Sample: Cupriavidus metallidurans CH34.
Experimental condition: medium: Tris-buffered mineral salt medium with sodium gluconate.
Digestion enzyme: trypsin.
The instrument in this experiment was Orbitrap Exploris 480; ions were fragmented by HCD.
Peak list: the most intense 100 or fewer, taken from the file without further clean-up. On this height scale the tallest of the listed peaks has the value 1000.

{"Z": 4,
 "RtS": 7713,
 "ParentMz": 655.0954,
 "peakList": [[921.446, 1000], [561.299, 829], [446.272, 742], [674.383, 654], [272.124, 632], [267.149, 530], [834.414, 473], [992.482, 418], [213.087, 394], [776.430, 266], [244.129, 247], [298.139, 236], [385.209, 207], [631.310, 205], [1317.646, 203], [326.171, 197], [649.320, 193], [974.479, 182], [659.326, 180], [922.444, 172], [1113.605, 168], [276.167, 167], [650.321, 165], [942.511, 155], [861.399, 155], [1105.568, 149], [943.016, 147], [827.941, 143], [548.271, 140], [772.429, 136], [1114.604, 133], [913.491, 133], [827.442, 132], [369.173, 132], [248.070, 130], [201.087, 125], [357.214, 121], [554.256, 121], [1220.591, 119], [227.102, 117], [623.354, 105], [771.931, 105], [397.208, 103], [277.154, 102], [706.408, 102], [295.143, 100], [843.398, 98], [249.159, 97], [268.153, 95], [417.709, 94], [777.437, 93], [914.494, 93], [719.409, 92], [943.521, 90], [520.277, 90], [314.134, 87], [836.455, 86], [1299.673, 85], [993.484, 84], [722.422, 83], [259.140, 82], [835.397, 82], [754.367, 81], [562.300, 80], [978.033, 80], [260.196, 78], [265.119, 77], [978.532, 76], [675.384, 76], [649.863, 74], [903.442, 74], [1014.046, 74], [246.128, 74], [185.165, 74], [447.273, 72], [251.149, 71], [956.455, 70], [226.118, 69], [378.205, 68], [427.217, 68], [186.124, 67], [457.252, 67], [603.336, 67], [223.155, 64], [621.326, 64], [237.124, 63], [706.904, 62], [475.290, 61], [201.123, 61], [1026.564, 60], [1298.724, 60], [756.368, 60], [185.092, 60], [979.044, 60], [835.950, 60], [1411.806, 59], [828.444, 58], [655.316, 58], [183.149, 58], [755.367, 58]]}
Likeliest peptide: FFPAEAAGGVQMLK(cam)SLHGPFSQLK
Estimated probability: 75%
Neutral mass: 2616.352 Da
Peak annotations:
260.196: y2
267.149: a2
268.153: a2 iso1
295.143: b2
457.252: y8++
475.290: y4
649.863: y11++
706.408: y12++
706.904: y12++ iso1
719.409: y6
771.931: y13++
772.429: y13++ iso1
776.430: y7
777.437: y7 iso1
827.442: y14-NH3++
827.941: y14-NH3++ iso1
828.444: y14-NH3++ iso2
835.950: y14++
836.455: y14++ iso1
913.491: y8
914.494: y8 iso1
942.511: y17++
943.016: y17++ iso1
943.521: y17++ iso2
978.033: y18++
978.532: y18++ iso1
1026.564: y9
1113.605: y10
1114.604: y10 iso1
1298.724: y11
1411.806: y12